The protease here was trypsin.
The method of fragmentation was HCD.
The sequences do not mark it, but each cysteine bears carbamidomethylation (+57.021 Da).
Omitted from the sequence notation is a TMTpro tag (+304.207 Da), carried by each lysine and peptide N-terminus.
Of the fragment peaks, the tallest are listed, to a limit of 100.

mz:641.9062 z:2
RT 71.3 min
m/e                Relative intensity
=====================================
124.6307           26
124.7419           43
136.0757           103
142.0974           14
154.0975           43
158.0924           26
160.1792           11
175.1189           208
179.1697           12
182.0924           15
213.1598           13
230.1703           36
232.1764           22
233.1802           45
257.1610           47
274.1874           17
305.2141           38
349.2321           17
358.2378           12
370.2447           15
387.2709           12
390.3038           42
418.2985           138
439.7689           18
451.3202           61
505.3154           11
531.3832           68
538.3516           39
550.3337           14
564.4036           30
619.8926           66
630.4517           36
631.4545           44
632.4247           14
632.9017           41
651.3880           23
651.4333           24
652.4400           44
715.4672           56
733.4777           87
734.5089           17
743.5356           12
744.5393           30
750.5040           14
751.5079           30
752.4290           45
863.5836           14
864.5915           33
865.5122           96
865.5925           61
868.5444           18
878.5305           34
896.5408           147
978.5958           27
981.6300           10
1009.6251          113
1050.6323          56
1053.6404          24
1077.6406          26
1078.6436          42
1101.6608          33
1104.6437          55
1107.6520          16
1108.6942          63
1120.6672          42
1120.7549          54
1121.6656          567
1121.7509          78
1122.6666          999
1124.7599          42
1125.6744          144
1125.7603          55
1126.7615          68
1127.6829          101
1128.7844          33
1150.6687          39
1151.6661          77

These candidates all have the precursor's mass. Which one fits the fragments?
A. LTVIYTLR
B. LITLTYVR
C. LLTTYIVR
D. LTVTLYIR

Choice C, LLTTYIVR.

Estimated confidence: 99%
Peaks accounted for:
  136.08 Imm-Y
  158.09 y1-NH3
  175.12 y1
  257.16 y2-NH3
  274.19 y2
  305.21 whole tag
  370.24 y3-NH3
  387.27 y3
  390.30 a1
  418.30 b1
  531.38 b2
  550.33 y4
  632.42 b3
  632.90 precursor-H2O²⁺
  651.39 y5
  715.47 b4-H2O
  733.48 b4
  752.43 y6
  865.51 y7
  868.54 a5
  878.53 b5-H2O
  896.54 b5
  981.63 a6
  1009.63 b6
  1108.69 b7